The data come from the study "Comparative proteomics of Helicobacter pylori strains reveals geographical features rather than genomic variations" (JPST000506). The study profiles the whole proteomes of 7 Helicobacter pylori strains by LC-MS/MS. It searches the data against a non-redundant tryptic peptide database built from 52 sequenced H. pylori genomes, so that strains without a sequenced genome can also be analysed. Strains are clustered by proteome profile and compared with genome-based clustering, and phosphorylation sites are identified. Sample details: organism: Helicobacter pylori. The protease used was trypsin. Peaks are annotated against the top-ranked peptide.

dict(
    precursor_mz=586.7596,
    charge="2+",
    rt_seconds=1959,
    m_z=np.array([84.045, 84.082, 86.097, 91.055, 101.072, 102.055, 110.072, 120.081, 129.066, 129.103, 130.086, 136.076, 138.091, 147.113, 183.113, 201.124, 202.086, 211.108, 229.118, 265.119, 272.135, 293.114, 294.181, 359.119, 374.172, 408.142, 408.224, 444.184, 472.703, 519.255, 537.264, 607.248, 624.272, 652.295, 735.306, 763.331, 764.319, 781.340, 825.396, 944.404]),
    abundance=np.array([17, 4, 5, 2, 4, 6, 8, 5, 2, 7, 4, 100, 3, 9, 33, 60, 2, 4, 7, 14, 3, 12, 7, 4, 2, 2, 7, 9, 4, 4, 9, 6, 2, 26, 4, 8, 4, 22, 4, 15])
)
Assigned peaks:
- 147.113: y1
- 294.181: y2
- 408.224: y3
- 537.264: y4
- 652.295: y5
- 781.340: y6
- 944.404: y7
- 472.703: y7++
- 229.118: b2
- 129.103: y1-H2O
- 130.086: y1-NH3
- 519.255: y4-H2O
- 763.331: y6-H2O
- 211.108: b2-H2O
- 374.172: b3-H2O
- 102.055: a1
- 201.124: a2
- 265.119: YE-CO internal
- 293.114: YE internal
- 359.119: DEN internal
- 408.142: YED internal
- 84.045: E-H2O immonium
- 84.082: K-NH3 immonium
- 120.081: F immonium
- 136.076: Y immonium
Peptide: EVYEDENFK (confidence 99%)
Modifications: none
Mass error: +1.1 ppm
Share of listed intensity explained: 80%
Observed mass: 1171.505 Da